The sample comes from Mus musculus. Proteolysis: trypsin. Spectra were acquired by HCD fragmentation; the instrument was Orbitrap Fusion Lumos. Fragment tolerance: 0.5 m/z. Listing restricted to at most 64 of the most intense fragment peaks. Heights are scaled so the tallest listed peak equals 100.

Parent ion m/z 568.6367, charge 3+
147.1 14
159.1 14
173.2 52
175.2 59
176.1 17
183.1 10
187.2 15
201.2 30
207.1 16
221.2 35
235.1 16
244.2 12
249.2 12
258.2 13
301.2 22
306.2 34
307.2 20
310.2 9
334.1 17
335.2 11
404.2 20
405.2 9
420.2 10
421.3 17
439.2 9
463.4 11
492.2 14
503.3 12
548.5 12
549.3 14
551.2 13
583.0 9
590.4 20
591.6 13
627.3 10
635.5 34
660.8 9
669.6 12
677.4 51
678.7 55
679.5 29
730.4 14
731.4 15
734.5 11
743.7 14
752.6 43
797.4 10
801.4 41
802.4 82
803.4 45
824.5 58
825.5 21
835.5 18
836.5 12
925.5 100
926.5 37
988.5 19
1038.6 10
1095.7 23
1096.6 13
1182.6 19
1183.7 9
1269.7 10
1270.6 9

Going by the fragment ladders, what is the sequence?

At charge 3+, a precursor m/z of 568.6367 gives a neutral mass of 1702.888 Da.

y series read C-terminus first; origin at water plus a proton (19.018):
y1 147.1: +128.1 = K/Q
y3 404.2: +257.1 = possibly A + W, or E + K/Q, or R + T (order not shown)
y4 503.3: +99.1 = V
y5 590.4: +87.1 = S
y6 677.4: +87.0 = S
y7 824.5: +147.1 = F
y8 925.5: +101.0 = T
y9 1038.6: +113.1 = L/I
y10 1095.7: +57.1 = G
y11 1182.6: +86.9 = S
y12 1269.7: +87.1 = S
Gap from the last y ion to MH+: 434.2 = a gap, left open

Combined: [gap 434.2]SSGLTFSSV[gap 257.1](K/Q). These steps give only the mass of each gap. L is written for L/I.

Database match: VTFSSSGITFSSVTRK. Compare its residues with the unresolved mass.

434.2 Da is VTFS, whose residues add up to 434.217.
257.1 Da is TR, whose residues add up to 257.149.
Peptide mass: 1702.889 Da (calculated).

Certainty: high, 99%
Ion assignments: 147.1: y1, 173.2: a2, 183.1: b2-H2O, 201.2: b2, 404.2: y3, 463.4: y8++, 503.3: y4, 548.5: y10++, 583.0: y11-H2O++, 590.4: y5, 635.5: y12++, 677.4: y6, 678.7: y13++, 752.6: y14++, 824.5: y7, 825.5: y7 M+1, 925.5: y8, 926.5: y8 M+1, 1038.6: y9, 1095.7: y10, 1096.6: y10 M+1, 1182.6: y11, 1183.7: y11 M+1, 1269.7: y12, 1270.6: y12 M+1